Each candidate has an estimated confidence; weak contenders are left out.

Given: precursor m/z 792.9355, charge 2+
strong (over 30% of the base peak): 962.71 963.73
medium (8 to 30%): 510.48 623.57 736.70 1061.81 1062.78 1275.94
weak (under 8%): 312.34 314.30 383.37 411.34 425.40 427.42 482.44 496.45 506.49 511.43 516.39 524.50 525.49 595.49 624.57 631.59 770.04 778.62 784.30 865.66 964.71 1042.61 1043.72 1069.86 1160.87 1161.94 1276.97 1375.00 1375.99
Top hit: IPVDVVPSFDVLER (secure, 99%)
Chemical formula: C73H117N17O22; Calculated monoisotopic mass: 1583.8559 Da; Error: +0.3 ppm; Bond coverage: 10 of 13; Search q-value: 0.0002; Neutral mass: 1583.856 Da
Annotated peaks:
* 425.40 = b4
* 496.45 = a5
* 506.49 = b5-H2O
* 516.39 = y4
* 524.50 = b5
* 525.49 = b5 M+1
* 595.49 = a6
* 623.57 = b6
* 624.57 = b6 M+1
* 631.59 = y5
* 736.70 = y13++
* 778.62 = y6
* 784.30 = prec-H2O++
* 865.66 = y7
* 962.71 = y8
* 963.73 = y8 M+1
* 1043.72 = y9-H2O
* 1061.81 = y9
* 1062.78 = y9 M+1
* 1069.86 = b10
* 1160.87 = y10
* 1161.94 = y10 M+1
* 1275.94 = y11
* 1276.97 = y11 M+1
* 1375.00 = y12
* 1375.99 = y12 M+1

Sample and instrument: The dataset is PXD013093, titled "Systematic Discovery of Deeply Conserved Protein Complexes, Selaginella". The sample material stems from Selaginella moellendorffii. The sample: run type: fraction series; material: green tissue; extract: native protein extract, size exclusion chromatography; fraction: SEC fraction 23. The protease here was trypsin. The instrument in this experiment was Orbitrap Fusion Lumos. Fragment m/z values are accurate only to about 0.5.